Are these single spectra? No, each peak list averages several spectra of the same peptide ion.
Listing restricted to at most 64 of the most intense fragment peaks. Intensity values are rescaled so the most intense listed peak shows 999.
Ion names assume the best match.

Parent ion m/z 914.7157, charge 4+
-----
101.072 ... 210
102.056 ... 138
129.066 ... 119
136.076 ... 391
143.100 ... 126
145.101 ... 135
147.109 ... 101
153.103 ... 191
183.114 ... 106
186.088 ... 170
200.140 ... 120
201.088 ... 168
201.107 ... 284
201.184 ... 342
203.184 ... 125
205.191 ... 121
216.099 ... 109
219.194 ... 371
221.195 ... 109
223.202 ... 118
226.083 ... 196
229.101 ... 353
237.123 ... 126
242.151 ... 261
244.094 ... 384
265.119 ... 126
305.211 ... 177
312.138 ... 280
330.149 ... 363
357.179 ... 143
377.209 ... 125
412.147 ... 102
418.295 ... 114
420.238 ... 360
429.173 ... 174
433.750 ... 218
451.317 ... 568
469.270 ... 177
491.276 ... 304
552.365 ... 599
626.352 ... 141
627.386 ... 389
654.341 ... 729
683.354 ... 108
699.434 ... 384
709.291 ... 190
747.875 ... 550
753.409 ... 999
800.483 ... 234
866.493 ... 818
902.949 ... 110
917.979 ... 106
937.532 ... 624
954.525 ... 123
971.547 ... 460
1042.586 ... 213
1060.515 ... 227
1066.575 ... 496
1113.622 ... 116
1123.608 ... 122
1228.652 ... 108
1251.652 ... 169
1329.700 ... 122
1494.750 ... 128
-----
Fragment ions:
m/z 451.317: y1 +K(+304.21)
m/z 552.365: y2 +T
m/z 699.434: y3 +F
m/z 800.483: y4 +T
m/z 971.547: y6 +GN
m/z 1042.586: y7 +A
m/z 1113.622: y8 +A
m/z 1228.652: y9 +D
m/z 1329.700: y10 +T
m/z 420.238: b1 +(+304.21)-D
m/z 491.276: b2 +A
m/z 654.341: b3 +Y
m/z 753.409: b4 +V
m/z 866.493: b5 +L
m/z 937.532: b6 +A
m/z 1066.575: b7 +E
m/z 1251.652: b9 +GQ
m/z 1494.750: b11 +NE
m/z 954.525: y6-NH3
m/z 902.949: y14-NH3(2+)
m/z 626.352: a3
m/z 129.066: int. AG
m/z 186.088: int. GQ
m/z 201.088: int. AE
m/z 201.107: int. PM-CO
m/z 216.099: int. NT
m/z 226.083: int. NE-H2O
m/z 229.101: int. PM
m/z 237.123: int. TY-CO
m/z 242.151: int. LQ
m/z 244.094: int. NE
m/z 265.119: int. TY
m/z 312.138: int. PMT-H2O
m/z 330.149: int. PMT
m/z 357.179: int. NEL
m/z 429.173: int. EGQN
m/z 709.291: int. PMTYTD
m/z 101.072: Q immonium
m/z 102.056: E immonium
m/z 136.076: Y immonium
m/z 305.211: tag ion
Interpretation: (+304.21)-DAYVLAEGQNELQVPMTYTDAAGNTFTK(+304.21)
Assignment confidence: 0.99
Elemental formula: C147[13C]14H251N39[15N]2O53S; Theoretical neutral mass: 3654.8337 Da; Intensity explained: 74%; Bonds covered: 18 of 27; Organism: Escherichia coli; Order taken from the database: G8-Q9, N10-E11, L12-Y18, G23-N24

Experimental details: Source organism: Escherichia coli. The experiment used HCD for fragmentation.